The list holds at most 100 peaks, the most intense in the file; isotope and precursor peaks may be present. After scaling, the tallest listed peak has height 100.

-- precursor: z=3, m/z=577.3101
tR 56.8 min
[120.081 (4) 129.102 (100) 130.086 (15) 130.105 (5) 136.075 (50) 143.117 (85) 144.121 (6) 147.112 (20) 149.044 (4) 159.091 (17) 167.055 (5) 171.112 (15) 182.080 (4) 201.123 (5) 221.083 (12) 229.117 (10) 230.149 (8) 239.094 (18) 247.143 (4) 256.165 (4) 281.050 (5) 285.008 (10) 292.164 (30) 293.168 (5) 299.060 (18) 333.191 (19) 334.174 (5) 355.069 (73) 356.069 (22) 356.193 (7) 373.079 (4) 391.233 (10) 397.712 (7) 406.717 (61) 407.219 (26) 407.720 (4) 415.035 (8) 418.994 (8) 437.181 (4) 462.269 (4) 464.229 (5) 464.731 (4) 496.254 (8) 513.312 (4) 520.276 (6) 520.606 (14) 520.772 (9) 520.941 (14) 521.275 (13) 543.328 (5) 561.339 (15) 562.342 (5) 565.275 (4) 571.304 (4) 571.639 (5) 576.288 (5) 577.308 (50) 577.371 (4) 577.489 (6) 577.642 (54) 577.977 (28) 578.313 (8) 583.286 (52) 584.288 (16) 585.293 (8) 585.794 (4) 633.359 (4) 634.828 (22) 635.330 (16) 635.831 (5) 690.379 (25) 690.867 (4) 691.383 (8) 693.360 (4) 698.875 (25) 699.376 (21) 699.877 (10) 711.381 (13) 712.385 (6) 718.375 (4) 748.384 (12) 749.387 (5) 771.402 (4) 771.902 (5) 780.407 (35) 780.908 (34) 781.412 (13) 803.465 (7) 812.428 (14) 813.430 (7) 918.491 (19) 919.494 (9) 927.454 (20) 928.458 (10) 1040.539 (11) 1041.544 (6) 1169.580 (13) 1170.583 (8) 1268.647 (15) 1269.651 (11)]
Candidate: GIYKVEIDTKSYWK 0.65; GLYKVELDTKSYWK 0.30
Leucine and isoleucine cannot be told apart here.
Precursor neutral mass: 1728.908 Da
Fragment assignments, assuming the first: 147.112 (y1) | 333.191 (y2) | 496.254 (y3) | 583.286 (y4) | 711.381 (y5) | 356.193 (y5 2+) | 812.428 (y6) | 406.717 (y6 2+) | 927.454 (y7) | 464.229 (y7 2+) | 1040.539 (y8) | 520.772 (y8 2+) | 1169.580 (y9) | 1268.647 (y10) | 634.828 (y10 2+) | 698.875 (y11 2+) | 780.407 (y12 2+) | 520.606 (y12 3+) | 171.112 (b2) | 334.174 (b3) | 462.269 (b4) | 561.339 (b5) | 690.379 (b6) | 803.465 (b7) | 918.491 (b8) | 129.102 (y1-H2O) | 130.086 (y1-NH3) | 565.275 (y4-H2O) | 397.712 (y6-H2O 2+) | 771.402 (y12-H2O 2+) | 543.328 (b5-H2O) | 143.117 (a2) | 571.304 (parent-H2O 3+) | 577.308 (parent 3+) | 201.123 (int VE-CO) | 229.117 (int VE) | 230.149 (int TK) | 292.164 (int YK) | 391.233 (int YKV) | 437.181 (int SYW) | 520.276 (int YKVE) | 136.075 (immonium Y) | 159.091 (immonium W) | 130.105 (y1-H2O isotope) | 144.121 (a2 isotope) | 293.168 (int YK isotope) | 407.219 (y6 2+ isotope) | 407.720 (y6 2+ 2nd isotope) | 464.731 (y7 2+ isotope) | 520.941 (y12 3+ isotope) | 521.275 (y12 3+ 2nd isotope) | 562.342 (b5 isotope) | 571.639 (parent-H2O 3+ isotope) | 577.642 (parent 3+ isotope) | 577.977 (parent 3+ 2nd isotope) | 578.313 (parent 3+ 3rd isotope) | 584.288 (y4 isotope) | 585.293 (y4 2nd isotope) | 635.330 (y10 2+ isotope) | 635.831 (y10 2+ 2nd isotope) | 691.383 (b6 isotope) | 699.376 (y11 2+ isotope) | 699.877 (y11 2+ 2nd isotope) | 712.385 (y5 isotope) | 771.902 (y12-H2O 2+ isotope) | 780.908 (y12 2+ isotope) | 781.412 (y12 2+ 2nd isotope) | 813.430 (y6 isotope) | 919.494 (b8 isotope) | 928.458 (y7 isotope) | 1041.544 (y8 isotope) | 1170.583 (y9 isotope) | 1269.651 (y10 isotope)

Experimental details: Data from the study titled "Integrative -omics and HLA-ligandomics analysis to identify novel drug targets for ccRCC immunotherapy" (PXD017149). The biological source of the sample is Homo sapiens. No digest: the peptides were measured without adding a protease. For these measurements the instrument was LTQ Orbitrap and fragmentation was done by HCD.